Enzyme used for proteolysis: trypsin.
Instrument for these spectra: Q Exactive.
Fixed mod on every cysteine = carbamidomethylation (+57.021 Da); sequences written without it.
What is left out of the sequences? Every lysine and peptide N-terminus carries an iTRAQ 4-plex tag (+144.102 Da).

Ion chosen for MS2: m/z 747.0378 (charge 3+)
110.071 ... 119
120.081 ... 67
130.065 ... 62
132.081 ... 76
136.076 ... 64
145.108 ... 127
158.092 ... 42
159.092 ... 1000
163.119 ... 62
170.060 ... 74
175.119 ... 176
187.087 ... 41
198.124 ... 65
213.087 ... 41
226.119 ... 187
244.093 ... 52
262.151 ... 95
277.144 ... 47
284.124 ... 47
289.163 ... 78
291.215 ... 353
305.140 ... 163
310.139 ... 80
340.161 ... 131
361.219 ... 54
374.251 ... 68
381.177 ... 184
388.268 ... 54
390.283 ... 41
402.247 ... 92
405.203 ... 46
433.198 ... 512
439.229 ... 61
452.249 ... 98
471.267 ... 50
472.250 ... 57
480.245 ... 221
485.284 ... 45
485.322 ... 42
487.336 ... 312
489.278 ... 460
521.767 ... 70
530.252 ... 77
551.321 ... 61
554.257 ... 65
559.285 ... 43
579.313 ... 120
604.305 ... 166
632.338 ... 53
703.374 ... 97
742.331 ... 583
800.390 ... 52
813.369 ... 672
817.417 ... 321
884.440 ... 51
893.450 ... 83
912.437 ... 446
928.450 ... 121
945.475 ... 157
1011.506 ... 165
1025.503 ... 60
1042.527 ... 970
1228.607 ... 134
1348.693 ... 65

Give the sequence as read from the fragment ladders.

Precursor (3+) at m/z 747.0378: neutral mass 2238.092 Da.

y series | from C-terminus | start H2O + H+ (19.018):
y1 175.119: +156.101 = R
y2 262.151: +87.032 = S
y3 361.219: +99.068 = V
y4 489.278: +128.059 = Q
y5 604.305: +115.027 = D
y6 703.374: +99.069 = V
y7 817.417: +114.043 = N
y8 945.475: +128.058 = Q
y9 1042.527: +97.052 = P
y10 1228.607: +186.080 = W
From: last y ion; to: whole peptide (MH+); difference: 1010.49 = a gap, left open

Stepping through the b ions from the N-terminus, beginning from a proton (1.007):
b1 305.140: +304.133 = C(+57.02) with the terminal +144.10
b2 433.198: +128.058 = Q
b3 530.252: +97.054 = P
b5 742.331: +212.079 = a mass that would fit D + P
b6 813.369: +71.038 = A
b7 912.437: +99.068 = V
b8 1011.506: +99.069 = V

Partial sequence: CQP[212.079]AVVWPQNVDQVSR.

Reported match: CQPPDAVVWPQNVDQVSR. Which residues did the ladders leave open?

Gap 212.079 -> PD (212.080)
Whole peptide: calculated 2238.097 Da, measured 2238.092.

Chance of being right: 0.99
Annotated peaks: whole tag = 145.108 | y1-NH3 = 158.092 | imm(W) = 159.092 | y1 = 175.119 | int. QP-CO = 198.124 | int. PD = 213.087 | int. QP = 226.119 | int. DQ = 244.093 | y2 = 262.151 | a1 = 277.144 | int. PDA = 284.124 | b1 = 305.140 | int. PPD = 310.139 | int. PQN = 340.161 | y3 = 361.219 | int. PPDA = 381.177 | a2 = 405.203 | b2 = 433.198 | int. PQNV = 439.229 | y4-H2O = 471.267 | y4-NH3 = 472.250 | int. PPDAV = 480.245 | y4 = 489.278 | y9²⁺ = 521.767 | b3 = 530.252 | int. PQNVD = 554.257 | int. PPDAVV = 579.313 | y5 = 604.305 | y6 = 703.374 | b5 = 742.331 | y7-NH3 = 800.390 | b6 = 813.369 | y7 = 817.417 | a7 = 884.440 | b7 = 912.437 | y8-NH3 = 928.450 | y8 = 945.475 | b8 = 1011.506 | y9-NH3 = 1025.503 | y9 = 1042.527 | y10 = 1228.607